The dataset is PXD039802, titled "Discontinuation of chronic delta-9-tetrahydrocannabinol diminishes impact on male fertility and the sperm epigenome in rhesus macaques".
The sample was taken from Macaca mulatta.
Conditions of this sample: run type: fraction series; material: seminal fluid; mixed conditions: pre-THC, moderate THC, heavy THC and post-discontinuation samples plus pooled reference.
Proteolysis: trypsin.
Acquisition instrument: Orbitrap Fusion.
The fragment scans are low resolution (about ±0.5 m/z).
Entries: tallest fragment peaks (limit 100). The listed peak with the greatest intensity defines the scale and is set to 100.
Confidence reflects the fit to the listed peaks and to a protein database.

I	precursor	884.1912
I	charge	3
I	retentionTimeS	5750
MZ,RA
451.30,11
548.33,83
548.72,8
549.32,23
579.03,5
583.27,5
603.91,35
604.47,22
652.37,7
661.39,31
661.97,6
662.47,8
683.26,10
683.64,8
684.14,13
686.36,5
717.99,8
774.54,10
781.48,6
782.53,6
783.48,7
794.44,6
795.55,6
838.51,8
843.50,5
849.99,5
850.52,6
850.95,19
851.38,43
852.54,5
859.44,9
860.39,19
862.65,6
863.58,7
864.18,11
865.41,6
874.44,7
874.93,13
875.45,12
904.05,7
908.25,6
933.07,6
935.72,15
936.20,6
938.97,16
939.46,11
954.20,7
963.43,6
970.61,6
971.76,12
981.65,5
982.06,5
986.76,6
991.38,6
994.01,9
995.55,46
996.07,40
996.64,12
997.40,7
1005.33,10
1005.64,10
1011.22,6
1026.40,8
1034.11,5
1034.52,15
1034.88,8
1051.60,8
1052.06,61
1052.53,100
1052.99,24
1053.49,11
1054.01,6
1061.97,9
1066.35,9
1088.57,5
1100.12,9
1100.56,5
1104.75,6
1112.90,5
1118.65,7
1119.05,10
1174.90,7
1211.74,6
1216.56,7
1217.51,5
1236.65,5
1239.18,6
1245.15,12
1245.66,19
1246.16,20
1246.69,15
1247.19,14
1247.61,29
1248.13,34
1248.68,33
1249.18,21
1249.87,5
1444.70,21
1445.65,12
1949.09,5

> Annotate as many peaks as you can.
1052.53 (b13(2+)) | 548.33 (y2) | 995.55 (b12(2+)) | 603.91 (y5(2+)) | 661.39 (y3) | 1444.70 (b10) | 938.97 (b11(2+)) | 935.72 (y11(2+)) | 1445.65 (b10 iso1) | 451.30 (y1) | 774.54 (y4) | 1100.12 (y14(2+)) | 717.99 (y7(2+)) | 838.51 (b5) | 863.58 (y9(2+)) | 652.37 (b3) | 1216.56 (b8) | 781.48 (b4) | 1217.51 (b8 iso1) | 1088.57 (b7)

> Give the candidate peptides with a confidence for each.
[TMTpro]-FSIEGSYQLDK[TMTpro]ILPK[TMTpro]
Est. probability: 99%

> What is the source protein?
Serpin family A member 5 (SERPINA5, A0A5F8AF89), residues 409 to 423; number of other genes with the same peptide: 2.

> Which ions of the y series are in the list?
y1, y2, y3, y4, y5, y7, y9, y11 and y14.

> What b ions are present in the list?
b3, b4, b5, b7, b8, b10, b11, b12 and b13.